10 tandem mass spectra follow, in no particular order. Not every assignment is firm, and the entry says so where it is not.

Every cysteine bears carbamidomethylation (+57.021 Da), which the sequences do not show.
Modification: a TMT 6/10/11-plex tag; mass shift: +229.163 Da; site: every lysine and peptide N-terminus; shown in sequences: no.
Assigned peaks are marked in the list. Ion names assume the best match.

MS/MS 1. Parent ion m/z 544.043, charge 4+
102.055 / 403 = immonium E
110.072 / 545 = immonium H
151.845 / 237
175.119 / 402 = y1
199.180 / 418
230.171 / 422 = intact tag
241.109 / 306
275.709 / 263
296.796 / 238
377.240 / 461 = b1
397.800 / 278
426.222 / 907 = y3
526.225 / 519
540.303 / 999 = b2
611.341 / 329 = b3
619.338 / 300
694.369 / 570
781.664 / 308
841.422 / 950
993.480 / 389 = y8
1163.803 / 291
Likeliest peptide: FYATEIILGLEHMHNR (90%)
Formula: C96[13C]4H154N25[15N]O26S
Share of listed intensity explained: 51%
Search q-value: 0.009
Species: Homo sapiens
Measured neutral mass: 2172.143 Da

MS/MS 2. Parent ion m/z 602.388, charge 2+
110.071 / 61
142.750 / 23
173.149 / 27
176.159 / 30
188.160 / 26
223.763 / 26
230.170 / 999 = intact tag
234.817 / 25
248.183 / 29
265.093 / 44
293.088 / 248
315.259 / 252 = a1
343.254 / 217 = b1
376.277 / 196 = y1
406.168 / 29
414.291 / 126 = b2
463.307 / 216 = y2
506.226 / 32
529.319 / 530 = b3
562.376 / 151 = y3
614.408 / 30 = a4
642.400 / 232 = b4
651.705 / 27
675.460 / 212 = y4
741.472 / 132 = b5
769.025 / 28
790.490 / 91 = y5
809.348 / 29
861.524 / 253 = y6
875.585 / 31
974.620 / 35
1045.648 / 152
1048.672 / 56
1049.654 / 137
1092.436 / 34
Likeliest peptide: IADLVSK (99%)
Formula: C49[13C]8H100N10[15N]2O15
Share of listed intensity explained: 76%
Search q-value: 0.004
Species: Homo sapiens
Measured neutral mass: 1202.761 Da

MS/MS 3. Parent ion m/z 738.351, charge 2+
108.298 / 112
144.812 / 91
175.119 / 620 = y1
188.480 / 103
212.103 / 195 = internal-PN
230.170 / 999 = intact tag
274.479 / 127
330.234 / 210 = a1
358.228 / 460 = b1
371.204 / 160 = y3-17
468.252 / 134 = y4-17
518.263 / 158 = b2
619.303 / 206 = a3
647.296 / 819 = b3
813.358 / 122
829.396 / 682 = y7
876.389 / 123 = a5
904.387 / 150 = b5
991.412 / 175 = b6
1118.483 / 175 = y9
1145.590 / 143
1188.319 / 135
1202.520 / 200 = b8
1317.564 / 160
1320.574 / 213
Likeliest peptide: QCEPCSPNVR (99%)
Formula: C56[13C]4H99N18[15N]O20S2
Share of listed intensity explained: 82%
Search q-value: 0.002
Species: Homo sapiens
Measured neutral mass: 1474.687 Da

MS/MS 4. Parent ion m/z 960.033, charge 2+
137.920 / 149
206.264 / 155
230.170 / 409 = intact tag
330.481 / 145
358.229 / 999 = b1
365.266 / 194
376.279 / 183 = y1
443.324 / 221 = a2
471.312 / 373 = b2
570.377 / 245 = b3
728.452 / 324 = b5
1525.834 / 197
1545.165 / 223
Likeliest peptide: QIVSAVQYCHQK (90%)
Formula: C79[13C]8H141N21[15N]2O23S
Share of listed intensity explained: 72%
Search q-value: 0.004
Measured neutral mass: 1918.051 Da

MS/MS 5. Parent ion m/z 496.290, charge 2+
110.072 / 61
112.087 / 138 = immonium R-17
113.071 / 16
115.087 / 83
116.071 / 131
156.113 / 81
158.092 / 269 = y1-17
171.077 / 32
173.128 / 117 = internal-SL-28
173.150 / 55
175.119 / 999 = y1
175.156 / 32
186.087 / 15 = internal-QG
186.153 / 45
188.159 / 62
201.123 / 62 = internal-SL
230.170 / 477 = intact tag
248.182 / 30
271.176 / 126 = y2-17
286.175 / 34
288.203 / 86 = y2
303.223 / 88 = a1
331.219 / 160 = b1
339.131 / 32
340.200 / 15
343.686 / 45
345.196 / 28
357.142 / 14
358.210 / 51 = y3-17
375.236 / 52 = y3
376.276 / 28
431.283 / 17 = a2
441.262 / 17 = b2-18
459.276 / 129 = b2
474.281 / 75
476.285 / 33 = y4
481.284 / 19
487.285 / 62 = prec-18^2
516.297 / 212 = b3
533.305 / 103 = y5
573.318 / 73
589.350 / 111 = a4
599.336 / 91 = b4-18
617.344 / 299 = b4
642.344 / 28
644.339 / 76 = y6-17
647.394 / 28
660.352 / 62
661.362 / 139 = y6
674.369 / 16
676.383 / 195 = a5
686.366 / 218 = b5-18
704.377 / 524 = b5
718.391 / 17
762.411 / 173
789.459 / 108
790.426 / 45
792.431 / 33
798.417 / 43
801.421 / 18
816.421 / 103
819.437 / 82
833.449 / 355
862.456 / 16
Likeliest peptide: TQGTSLR (98%)
Formula: C38[13C]4H75N12[15N]O14
Share of listed intensity explained: 70%
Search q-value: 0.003
Species: Homo sapiens
Measured neutral mass: 990.565 Da

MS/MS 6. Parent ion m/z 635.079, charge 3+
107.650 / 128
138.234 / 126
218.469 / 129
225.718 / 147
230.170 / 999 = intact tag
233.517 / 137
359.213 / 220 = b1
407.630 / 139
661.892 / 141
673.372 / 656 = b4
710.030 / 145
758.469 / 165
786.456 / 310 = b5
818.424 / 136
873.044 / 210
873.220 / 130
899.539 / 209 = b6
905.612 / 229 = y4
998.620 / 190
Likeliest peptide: EISNLLVATKK (99%)
Formula: C78[13C]12H158N17[15N]3O23
Share of listed intensity explained: 58%
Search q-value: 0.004
Species: Homo sapiens
Measured neutral mass: 1902.215 Da

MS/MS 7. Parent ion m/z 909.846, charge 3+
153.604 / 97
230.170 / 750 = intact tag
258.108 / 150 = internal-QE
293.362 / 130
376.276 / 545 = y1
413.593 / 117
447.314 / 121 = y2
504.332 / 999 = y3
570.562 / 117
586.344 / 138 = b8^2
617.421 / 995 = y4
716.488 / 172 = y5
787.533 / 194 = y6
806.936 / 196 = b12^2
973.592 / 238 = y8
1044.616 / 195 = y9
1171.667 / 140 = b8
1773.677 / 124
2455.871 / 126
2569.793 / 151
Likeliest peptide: AGGKPSQSPSQEAAGEAVLGAK (90%)
Formula: C109[13C]12H202N29[15N]3O38
Share of listed intensity explained: 85%
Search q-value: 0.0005
Species: Homo sapiens
Measured neutral mass: 2726.516 Da

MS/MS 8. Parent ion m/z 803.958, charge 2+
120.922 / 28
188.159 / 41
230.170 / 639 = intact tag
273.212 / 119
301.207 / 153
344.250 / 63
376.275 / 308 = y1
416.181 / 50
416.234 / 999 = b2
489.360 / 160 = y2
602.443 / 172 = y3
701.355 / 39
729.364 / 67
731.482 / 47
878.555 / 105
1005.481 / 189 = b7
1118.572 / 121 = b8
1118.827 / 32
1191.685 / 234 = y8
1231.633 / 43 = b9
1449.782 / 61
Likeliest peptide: DAQMMAQILK (80%) or ADQMMAQILK (5%)
The peaks leave doubt about the order of one residue pair.
Measured neutral mass: 1605.901 Da

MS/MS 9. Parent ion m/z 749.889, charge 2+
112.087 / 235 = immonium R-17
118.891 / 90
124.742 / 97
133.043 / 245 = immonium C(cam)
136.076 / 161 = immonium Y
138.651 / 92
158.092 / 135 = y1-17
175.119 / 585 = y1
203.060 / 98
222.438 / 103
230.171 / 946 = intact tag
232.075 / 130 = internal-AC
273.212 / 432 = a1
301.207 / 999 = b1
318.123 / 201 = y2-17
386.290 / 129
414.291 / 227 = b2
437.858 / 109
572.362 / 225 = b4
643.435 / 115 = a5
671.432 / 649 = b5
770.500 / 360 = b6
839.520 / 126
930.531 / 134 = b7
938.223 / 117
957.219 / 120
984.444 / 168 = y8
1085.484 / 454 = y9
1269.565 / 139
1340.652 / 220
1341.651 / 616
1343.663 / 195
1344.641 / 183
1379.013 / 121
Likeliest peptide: AITGVVCYACR (99%)
Formula: C61[13C]4H108N17[15N]O18S2
Share of listed intensity explained: 71%
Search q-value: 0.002
Species: Homo sapiens
Measured neutral mass: 1497.763 Da

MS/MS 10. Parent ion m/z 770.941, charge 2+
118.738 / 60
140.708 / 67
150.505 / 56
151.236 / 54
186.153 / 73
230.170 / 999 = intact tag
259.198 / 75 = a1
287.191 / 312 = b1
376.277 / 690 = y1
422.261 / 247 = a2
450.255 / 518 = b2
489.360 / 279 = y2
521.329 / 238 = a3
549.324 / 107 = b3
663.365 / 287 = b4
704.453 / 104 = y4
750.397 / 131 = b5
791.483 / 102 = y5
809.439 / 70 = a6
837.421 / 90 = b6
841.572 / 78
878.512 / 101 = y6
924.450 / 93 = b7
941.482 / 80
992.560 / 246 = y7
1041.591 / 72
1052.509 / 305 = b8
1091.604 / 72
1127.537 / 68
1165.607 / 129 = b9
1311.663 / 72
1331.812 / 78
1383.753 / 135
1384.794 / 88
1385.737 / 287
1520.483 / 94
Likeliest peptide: GYVNSSSQIK (99%)
Formula: C62[13C]8H115N15[15N]2O21
Share of listed intensity explained: 78%
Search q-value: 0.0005
Species: Homo sapiens
Measured neutral mass: 1539.867 Da

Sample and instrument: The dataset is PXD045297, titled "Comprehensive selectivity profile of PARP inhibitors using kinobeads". organism=Homo sapiens. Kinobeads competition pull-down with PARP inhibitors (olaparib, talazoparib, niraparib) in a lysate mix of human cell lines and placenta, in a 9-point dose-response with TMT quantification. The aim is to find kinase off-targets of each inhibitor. Enzyme used for proteolysis: trypsin.